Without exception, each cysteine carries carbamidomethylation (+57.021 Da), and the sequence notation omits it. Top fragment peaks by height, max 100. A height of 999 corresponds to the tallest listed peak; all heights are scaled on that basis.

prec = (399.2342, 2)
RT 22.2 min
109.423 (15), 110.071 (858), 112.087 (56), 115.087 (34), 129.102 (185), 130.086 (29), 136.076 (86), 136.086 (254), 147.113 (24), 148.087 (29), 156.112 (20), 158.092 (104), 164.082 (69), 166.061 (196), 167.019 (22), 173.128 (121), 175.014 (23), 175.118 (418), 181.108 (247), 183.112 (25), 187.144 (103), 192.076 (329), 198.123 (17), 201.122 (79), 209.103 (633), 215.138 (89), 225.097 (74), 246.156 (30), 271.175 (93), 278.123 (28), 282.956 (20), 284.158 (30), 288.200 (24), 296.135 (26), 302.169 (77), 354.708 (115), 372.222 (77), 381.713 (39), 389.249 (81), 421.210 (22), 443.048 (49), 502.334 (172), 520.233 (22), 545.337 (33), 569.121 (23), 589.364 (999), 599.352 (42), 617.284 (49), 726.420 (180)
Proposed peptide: AHSITIR
Certainty: 99%
Close rivals: none close
Matched intensity: 74%; Bond coverage: 6 of 6; Protein: Alpha-2-macroglobulin domain-containing protein (HMPREF9195_01660, A0AA87NR55); Protein positions: 1374-1380; Precursor neutral mass: 796.454 Da; Order not shown by the fragments: none
Fragment annotation: immonium H (110.071); immonium R-NH3 (112.087); y(1)-NH3 (158.092); internal SI-CO (173.128); y(1) (175.118); a(2) (181.108); internal SI-H2O (183.112); internal IT-CO (187.144); internal SI (201.122); b(2) (209.103); internal IT (215.138); internal HS (225.097); y(2)-NH3 (271.175); b(3)-H2O (278.123); internal SIT-H2O (284.158); y(2) (288.200); b(3) (296.135); internal SIT (302.169); y(6)-H2O++ (354.708); y(3)-NH3 (372.222); y(3) (389.249); y(4) (502.334); y(5) (589.364); y(6) (726.420)

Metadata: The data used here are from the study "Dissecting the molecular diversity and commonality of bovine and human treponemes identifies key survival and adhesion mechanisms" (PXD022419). Recorded for this sample: material: cell pellet. The peptides result from digestion with trypsin. The mass spectrometer was Q Exactive.